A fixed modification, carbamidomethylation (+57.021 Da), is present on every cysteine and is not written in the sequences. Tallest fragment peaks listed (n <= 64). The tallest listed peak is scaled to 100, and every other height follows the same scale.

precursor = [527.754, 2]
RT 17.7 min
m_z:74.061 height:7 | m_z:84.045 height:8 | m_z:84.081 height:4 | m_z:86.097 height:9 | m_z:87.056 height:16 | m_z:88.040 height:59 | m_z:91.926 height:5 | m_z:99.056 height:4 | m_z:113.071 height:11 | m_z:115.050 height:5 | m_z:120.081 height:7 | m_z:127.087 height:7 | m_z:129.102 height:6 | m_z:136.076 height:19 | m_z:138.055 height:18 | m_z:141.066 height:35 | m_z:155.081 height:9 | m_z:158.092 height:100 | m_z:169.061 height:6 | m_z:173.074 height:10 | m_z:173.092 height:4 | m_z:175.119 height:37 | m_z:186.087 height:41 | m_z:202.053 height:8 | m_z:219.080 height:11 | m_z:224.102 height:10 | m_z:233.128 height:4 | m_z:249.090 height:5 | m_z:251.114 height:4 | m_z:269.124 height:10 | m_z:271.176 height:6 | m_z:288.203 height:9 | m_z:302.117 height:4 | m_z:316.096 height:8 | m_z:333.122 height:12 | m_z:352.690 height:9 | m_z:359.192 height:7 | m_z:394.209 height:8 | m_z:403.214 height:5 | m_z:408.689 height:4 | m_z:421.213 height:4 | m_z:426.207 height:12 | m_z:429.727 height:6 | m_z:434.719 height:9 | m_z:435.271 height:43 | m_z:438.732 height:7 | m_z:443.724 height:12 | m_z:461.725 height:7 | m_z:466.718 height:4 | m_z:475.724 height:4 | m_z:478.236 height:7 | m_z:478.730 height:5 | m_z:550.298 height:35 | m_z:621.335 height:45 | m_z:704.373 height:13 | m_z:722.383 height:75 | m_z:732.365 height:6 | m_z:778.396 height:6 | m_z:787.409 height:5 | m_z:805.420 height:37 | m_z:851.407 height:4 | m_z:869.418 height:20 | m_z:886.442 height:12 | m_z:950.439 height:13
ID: NAM[+15.9949]TADFLR
Conf.: near certain, 99%
Other possibilities: nothing close
PTMs: oxidation on M3 | Molecular formula: C44H71N13O15S | Organism: Acetivibrio thermocellus | Stretches of unproven order: N1-A2
Identified fragments: [(74.06, "T immonium"), (86.10, "L/I immonium"), (87.06, "a(1)"), (88.04, "D immonium"), (120.08, "F immonium"), (155.08, "internal TA-H2O"), (158.09, "a(2)"), (169.06, "b(2)-NH3"), (173.09, "internal TA"), (175.12, "y(1)"), (186.09, "b(2)"), (219.08, "internal AM[+15.9949]"), (249.09, "internal M[+15.9949]T"), (269.12, "b(3)-CH4SO"), (271.18, "y(2)-NH3"), (288.20, "y(2)"), (316.10, "b(3)-NH3"), (333.12, "b(3)"), (352.69, "y(6)-H2O^2"), (426.21, "y(7)-H2O^2"), (435.27, "y(3)"), (461.73, "y(8)-H2O^2"), (550.30, "y(4)"), (621.34, "y(5)"), (704.37, "y(6)-H2O"), (722.38, "y(6)"), (805.42, "y(7)-CH4SO"), (851.41, "y(7)-H2O"), (869.42, "y(7)")]

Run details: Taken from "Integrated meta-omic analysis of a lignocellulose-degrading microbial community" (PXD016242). Sample conditions: organism: SEM1b microbial consortium (Ruminiclostridium thermocellum, Coprothermobacter proteolyticus, Methanothermobacter thermautotrophicus and others); material: cells from culture; medium: spruce cellulose medium; time: 13 h. Peptides were produced with trypsin as the protease. Mass spectrometer: Q Exactive. Fragmentation method: HCD.